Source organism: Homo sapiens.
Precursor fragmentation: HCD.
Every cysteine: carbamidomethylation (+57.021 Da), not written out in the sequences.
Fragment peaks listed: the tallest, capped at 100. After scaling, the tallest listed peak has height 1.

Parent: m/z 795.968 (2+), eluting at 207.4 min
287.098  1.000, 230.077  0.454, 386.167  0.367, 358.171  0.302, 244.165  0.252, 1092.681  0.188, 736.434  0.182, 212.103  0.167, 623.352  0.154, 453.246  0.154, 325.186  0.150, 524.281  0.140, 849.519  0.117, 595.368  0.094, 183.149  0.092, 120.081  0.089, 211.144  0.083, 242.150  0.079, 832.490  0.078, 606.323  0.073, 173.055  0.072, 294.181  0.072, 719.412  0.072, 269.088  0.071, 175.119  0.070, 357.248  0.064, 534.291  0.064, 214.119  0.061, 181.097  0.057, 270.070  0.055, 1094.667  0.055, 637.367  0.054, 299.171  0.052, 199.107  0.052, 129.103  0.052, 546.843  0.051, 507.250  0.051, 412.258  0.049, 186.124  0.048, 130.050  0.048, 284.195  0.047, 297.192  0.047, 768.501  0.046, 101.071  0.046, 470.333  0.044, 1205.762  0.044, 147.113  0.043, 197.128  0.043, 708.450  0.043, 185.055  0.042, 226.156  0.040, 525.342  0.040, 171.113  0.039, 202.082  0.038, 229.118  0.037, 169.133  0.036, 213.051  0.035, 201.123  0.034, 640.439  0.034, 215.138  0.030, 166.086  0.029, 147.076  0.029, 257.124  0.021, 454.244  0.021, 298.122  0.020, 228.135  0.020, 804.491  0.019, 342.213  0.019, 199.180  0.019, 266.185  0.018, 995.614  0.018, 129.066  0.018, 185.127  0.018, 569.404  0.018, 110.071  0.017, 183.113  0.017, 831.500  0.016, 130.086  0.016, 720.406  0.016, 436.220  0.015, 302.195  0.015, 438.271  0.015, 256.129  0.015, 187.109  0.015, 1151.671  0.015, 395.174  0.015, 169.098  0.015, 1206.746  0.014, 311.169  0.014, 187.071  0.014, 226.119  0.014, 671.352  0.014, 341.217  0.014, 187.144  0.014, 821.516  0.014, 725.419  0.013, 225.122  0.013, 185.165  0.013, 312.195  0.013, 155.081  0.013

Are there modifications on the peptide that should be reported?
Yes. To report: carbamylation on the N-terminus and deamidation on Q1.

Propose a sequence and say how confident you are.
[+43.0058]-Q[+0.9840]GGVLPNIQAVLLPK (99%)

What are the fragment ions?
b3 (287.10) | b2 (230.08) | b4 (386.17) | a4 (358.17) | y2 (244.17) | y10 (1092.68) | int(PN) (212.10) | int(PNIQAV) (623.35) | int(PNIQ) (453.25) | int(LPN) (325.19) | int(PNIQA) (524.28) | int(LP-CO) (183.15) | int(LP) (211.14) | int(IQ) (242.15) | b1 (173.06) | b3-H2O (269.09) | y3 (357.25) | int(GGV) (214.12) | b3-NH3 (270.07) | int(QAV) (299.17) | y1-H2O (129.10) | y10++ (546.84) | int(IQAV) (412.26) | int(AVL) (284.20) | y7 (768.50) | imm. Q (101.07) | y4 (470.33) | y11 (1205.76) | y1 (147.11) | y2-H2O (226.16) | int(AV) (171.11) | a2 (202.08) | b2-NH3 (213.05) | y6 (640.44) | int(NI) (228.14) | y5 (569.40) | y1-NH3 (130.09) | int(LPNI) (438.27)

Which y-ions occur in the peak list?
y1, y2, y3, y4, y5, y6, y7, y10 and y11.

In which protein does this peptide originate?
Histone H2A type 1-A (H2AC1, Q96QV6), residues 105 to 119 (not unique: other genes encoding it, 12).

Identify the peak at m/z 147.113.
At m/z 147.113 the ion is y1, which denotes the last residue (K), charge 1+.